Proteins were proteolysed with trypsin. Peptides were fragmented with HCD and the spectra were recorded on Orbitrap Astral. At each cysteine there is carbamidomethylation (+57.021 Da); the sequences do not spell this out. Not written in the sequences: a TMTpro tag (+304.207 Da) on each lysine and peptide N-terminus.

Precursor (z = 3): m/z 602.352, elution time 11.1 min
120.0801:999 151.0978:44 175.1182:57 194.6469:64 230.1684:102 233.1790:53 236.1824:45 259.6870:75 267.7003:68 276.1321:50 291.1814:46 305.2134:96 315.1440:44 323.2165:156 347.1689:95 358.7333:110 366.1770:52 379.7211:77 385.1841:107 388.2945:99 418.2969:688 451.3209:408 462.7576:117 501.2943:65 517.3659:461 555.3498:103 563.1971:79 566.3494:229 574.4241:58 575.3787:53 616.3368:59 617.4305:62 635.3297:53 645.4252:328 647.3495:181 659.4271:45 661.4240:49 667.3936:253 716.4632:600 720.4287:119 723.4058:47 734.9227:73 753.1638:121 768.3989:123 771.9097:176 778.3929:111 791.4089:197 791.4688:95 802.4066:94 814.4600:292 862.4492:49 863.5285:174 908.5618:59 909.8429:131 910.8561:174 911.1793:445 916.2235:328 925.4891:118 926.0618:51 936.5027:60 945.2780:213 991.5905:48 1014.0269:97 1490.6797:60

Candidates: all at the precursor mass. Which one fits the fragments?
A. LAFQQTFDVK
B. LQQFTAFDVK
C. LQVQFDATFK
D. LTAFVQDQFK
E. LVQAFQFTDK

Candidate E: LVQAFQFTDK. Matched b and y ions by option: 2 for A, 2 for B, 3 for C, 2 for D and 10 for E.

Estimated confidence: secure, 99%
Ions assigned: {"y1": 451.32, "y2": 566.35, "y3": 667.39, "y4": 814.46, "b1": 418.30, "b2": 517.37, "b3": 645.43, "b4": 716.46, "b5": 863.53, "b6": 991.59, "y5-NH3": 925.49, "y5-H2O++": 462.76, "a3": 617.43, "internal FQ": 276.13, "internal QAF": 347.17, "imm F": 120.08, "whole tag": 305.21}